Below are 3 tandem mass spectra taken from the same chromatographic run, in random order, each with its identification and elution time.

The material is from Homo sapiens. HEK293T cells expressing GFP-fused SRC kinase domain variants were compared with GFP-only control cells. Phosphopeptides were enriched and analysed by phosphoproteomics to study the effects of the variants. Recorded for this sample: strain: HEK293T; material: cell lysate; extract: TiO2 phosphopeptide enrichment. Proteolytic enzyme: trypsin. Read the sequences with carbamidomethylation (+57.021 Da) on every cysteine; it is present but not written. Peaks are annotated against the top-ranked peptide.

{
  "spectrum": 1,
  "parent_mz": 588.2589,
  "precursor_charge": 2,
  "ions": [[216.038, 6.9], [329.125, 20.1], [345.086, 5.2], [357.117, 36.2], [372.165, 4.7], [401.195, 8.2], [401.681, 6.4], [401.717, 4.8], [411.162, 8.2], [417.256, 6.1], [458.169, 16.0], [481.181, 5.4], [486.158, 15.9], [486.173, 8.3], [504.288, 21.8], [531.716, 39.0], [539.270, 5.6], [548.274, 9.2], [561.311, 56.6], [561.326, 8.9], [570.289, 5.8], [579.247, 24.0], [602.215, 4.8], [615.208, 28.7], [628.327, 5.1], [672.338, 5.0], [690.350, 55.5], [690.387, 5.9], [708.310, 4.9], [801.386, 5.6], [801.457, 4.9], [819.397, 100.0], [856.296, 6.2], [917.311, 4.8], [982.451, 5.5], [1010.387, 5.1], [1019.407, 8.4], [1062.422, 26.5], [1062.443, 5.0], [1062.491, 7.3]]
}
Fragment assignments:
- a2, 329.125
- b2, 357.117
- y7-H2O^2+, 401.195
- y7-NH3^2+, 401.681
- y3, 417.256
- a3, 458.169
- b3, 486.158
- y4, 504.288
- y8^2+, 531.716
- precursor-H3PO4^2+, 539.270
- y5, 561.311
- precursor-H2O^2+, 579.247
- b4, 615.208
- y6-H2O, 672.338
- y6, 690.350
- y7-H2O, 801.386
- y7, 819.397
- y8, 1062.422
Peptide: LY[Phospho]EEGSNKR, firm
Eluted at 7.6 min

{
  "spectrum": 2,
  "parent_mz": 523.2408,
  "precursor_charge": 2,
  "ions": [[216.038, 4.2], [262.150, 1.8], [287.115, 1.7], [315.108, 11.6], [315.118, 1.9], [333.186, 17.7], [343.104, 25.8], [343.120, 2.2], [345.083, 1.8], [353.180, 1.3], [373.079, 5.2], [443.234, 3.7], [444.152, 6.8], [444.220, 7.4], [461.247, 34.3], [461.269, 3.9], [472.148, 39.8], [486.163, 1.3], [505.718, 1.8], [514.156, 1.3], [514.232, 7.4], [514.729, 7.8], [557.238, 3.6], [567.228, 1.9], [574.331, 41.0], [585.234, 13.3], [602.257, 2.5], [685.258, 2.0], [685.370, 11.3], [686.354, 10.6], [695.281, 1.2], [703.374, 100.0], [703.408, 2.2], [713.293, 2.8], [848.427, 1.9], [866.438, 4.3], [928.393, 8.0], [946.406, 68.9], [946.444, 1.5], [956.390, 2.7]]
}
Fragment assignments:
- y2, 262.150
- a2, 315.108
- y3, 333.186
- b2, 343.104
- internal Y[Phospho]E-CO, 345.083
- internal Y[Phospho]E, 373.079
- y4-H2O, 443.234
- a3, 444.152
- y4-NH3, 444.220
- y4, 461.247
- b3, 472.148
- internal Y[Phospho]EL, 486.163
- precursor-H2O^2+, 514.232
- precursor-NH3^2+, 514.729
- a4, 557.238
- b4-H2O, 567.228
- y5, 574.331
- b4, 585.234
- y6-H2O, 685.370
- y6-NH3, 686.354
- b5-H2O, 695.281
- y6, 703.374
- b5, 713.293
- y7-H2O, 928.393
- y7, 946.406
Peptide: VY[Phospho]ELQASR, firm
Eluted at 18.0 min

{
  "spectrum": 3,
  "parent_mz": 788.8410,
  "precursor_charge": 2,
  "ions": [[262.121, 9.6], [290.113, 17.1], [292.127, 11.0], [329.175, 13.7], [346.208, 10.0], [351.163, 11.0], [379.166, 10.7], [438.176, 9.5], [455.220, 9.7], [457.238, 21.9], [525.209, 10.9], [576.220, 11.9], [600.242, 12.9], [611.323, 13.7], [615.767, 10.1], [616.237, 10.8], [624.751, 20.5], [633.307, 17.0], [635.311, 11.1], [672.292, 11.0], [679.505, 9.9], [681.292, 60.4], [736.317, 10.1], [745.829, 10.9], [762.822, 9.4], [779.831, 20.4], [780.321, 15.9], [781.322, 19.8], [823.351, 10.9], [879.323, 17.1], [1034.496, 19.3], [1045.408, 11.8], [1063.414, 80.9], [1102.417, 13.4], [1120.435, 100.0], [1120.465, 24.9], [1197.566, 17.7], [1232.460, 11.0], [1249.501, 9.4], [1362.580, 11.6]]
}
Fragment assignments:
- b4, 457.238
- y3, 576.220
- b6, 611.323
- y10-NH3^2+, 616.237
- y10^2+, 624.751
- y11-H2O^2+, 672.292
- y11^2+, 681.292
- y12-H2O^2+, 736.317
- precursor-H2O^2+, 779.831
- precursor-NH3^2+, 780.321
- y6, 879.323
- y8-H2O, 1045.408
- y8, 1063.414
- y9-H2O, 1102.417
- y9, 1120.435
Peptide: SQLQGPSSSEY[Phospho]WK, firm
Eluted at 26.2 min